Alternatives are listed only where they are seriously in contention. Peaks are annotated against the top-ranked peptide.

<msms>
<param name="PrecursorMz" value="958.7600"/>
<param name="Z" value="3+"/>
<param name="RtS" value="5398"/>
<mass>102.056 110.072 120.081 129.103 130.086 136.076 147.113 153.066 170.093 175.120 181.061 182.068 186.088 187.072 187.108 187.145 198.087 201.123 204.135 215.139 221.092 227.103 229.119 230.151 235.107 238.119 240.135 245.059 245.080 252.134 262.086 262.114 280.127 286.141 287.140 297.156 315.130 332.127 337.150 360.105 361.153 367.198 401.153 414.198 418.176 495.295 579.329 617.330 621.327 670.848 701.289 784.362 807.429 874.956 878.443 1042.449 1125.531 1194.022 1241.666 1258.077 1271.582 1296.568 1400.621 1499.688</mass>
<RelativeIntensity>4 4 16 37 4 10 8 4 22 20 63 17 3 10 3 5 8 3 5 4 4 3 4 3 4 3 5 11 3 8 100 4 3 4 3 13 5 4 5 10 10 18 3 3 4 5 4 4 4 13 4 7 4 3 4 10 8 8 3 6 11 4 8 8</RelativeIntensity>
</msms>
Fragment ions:
- 102.056: imm E
- 129.103: y1-H2O
- 130.086: y1-NH3
- 136.076: imm Y
- 147.113: y1
- 186.088: internal GAG
- 187.108: y2-NH3
- 198.087: b2-CH4SO
- 204.135: y2
- 245.059: b2-NH3
- 262.086: b2
- 286.141: internal GEV
- 297.156: b3-CH4SO
- 315.130: internal GAGE
- 360.105: internal DED
- 361.153: b3
- 367.198: y3
- 401.153: b4-NH3
- 418.176: b4
- 495.295: y4
- 784.362: y6
- 1042.449: y8
- 1271.582: y10
- 1400.621: y11
- 1499.688: y12
Candidate: NM(+15.99)VGAGEVDEDLEVETKEEC(+57.02)EKYGK (0.99)
Elemental formula: C118H188N30O49S2
Calculated mass: 2873.2583 Da
Matched intensity: 51%
Measured neutral mass: 2873.258 Da

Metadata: The sample was sourced from Homo sapiens. Protein cleavage by trypsin. Note that fragmentation was by HCD.